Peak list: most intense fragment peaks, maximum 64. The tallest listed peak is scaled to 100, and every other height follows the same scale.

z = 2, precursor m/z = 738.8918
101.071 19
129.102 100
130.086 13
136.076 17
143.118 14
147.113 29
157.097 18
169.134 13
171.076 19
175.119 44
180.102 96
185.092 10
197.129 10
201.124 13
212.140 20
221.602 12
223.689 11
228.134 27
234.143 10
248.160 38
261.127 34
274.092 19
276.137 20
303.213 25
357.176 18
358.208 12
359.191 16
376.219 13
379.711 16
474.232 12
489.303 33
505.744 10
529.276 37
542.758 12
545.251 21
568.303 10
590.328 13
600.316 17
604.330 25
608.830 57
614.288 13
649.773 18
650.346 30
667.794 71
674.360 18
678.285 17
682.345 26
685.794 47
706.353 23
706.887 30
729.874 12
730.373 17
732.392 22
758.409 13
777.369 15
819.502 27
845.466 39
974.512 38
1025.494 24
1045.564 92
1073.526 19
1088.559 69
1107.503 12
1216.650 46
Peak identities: 147.113 -> y1; 248.160 -> y2; 376.219 -> y3; 489.303 -> y4; 604.330 -> y5; 732.392 -> y6; 845.466 -> y7; 974.512 -> y8; 1088.559 -> y9; 1216.650 -> y10; 608.830 -> y10(2+); 682.345 -> y11(2+); 261.127 -> b2; 129.102 -> y1-H2O; 130.086 -> y1-NH3; 358.208 -> y3-H2O; 359.191 -> y3-NH3; 600.316 -> y10-NH3(2+); 650.346 -> y11-CH4SO(2+); 197.129 -> b2-CH4SO; 706.887 -> precursor-CH4SO(2+); 730.373 -> precursor-NH3(2+); 357.176 -> int NEI; 101.071 -> Q immonium
Peptide call: IM[Oxidation]KNEIQDLQTK
Confidence in the match: almost certain, 99%
Formula: C62H109N17O22S | Monoisotopic mass: 1475.7654 Da | Precursor error: +2.5 ppm | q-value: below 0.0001 | Neutral mass: 1475.769 Da | Residues whose order the peaks leave open: none

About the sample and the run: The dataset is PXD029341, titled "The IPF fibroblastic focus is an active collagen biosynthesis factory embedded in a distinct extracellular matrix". The sample was prepared from Homo sapiens. The sample: material: lung tissue, laser capture microdissected; clinical group: non-fibrotic control. The peptides come from proteins digested with trypsin. The measurements used Q Exactive HF as the mass spectrometer and HCD for fragmentation.